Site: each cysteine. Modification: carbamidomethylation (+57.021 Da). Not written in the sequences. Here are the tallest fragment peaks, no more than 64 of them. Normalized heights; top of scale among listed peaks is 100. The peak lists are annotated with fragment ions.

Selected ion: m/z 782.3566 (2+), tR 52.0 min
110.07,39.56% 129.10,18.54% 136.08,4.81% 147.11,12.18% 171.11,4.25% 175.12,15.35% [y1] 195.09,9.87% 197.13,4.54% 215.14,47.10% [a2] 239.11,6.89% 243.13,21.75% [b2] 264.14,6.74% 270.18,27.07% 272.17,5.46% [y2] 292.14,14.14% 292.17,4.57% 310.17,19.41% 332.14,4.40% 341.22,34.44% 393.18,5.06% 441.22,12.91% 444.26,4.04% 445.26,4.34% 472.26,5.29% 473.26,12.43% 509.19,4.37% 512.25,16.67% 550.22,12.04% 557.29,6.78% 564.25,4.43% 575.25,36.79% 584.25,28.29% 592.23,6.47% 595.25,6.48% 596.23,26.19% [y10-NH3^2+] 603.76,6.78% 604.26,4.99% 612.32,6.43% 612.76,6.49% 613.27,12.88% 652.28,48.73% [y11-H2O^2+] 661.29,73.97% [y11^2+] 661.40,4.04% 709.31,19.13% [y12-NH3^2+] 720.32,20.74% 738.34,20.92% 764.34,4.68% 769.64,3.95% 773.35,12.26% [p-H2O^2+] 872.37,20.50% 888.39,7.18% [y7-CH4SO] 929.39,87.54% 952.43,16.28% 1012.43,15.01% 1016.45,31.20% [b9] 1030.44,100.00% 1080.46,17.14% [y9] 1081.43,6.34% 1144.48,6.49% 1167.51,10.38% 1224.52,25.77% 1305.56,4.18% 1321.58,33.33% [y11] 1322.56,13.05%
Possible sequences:
1. ELLQGAQEM(+15.99)EM(+15.99)PR - 80%
Precursor neutral mass: 1562.699 Da

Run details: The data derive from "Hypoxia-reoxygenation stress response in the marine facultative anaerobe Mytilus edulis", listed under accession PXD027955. The sample material stems from Mytilus edulis. The sample: material: digestive gland mitochondria; extract: phosphoprotein enrichment; treatment: hypoxia-reoxygenation (10 min anoxia, 15 min reoxygenation). The peptides come from proteins digested with trypsin. Source instrument: Q Exactive.